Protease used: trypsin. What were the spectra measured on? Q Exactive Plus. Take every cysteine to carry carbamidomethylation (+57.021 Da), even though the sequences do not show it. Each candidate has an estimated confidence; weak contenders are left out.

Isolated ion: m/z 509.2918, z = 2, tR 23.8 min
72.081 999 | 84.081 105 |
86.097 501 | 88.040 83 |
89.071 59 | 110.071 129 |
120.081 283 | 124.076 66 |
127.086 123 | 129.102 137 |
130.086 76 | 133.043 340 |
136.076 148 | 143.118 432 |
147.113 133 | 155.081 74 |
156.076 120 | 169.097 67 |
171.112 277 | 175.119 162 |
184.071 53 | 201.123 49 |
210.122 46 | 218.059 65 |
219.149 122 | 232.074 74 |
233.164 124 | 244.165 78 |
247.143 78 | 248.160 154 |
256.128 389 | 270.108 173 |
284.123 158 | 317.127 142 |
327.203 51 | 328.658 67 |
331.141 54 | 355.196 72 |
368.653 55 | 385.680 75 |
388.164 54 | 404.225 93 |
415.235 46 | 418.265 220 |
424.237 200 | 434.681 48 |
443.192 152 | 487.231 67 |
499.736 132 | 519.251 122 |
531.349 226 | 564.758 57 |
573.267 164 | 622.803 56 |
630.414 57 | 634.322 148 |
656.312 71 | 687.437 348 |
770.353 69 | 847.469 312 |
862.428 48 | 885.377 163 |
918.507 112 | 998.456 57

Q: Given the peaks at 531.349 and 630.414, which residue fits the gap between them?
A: The spacing of 99.065 matches valine (V), whose residue mass is 99.068.

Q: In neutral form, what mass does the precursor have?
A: By the relation M = (m/z − 1.00728) × 2, M is 1016.569 Da.

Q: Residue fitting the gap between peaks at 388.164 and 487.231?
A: That is a gap of 99.067, so it matches valine (V) (residue mass 99.068).

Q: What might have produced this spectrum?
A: VACGVIGITK - 99%

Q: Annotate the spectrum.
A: 147.11 [y1 +K], 248.16 [y2 +T], 418.27 [y4 +GI], 531.35 [y5 +I], 630.41 [y6 +V], 687.44 [y7 +G], 847.47 [y8 +C], 424.24 [y8^2], 918.51 [y9 +A], 171.11 [b2 +VA], 331.14 [b3 +C], 388.16 [b4 +G], 487.23 [b5 +V], 129.10 [y1-H2O], 130.09 [y1-NH3], 415.24 [y8-H2O^2], 143.12 [a2], 218.06 [internal-CG], 232.07 [internal-AC], 317.13 [internal-CGV], 327.20 [internal-GVIG], 72.08 [imm(V)], 84.08 [imm(K-NH3)], 86.10 [imm(L/I)], 133.04 [imm(C(cam))]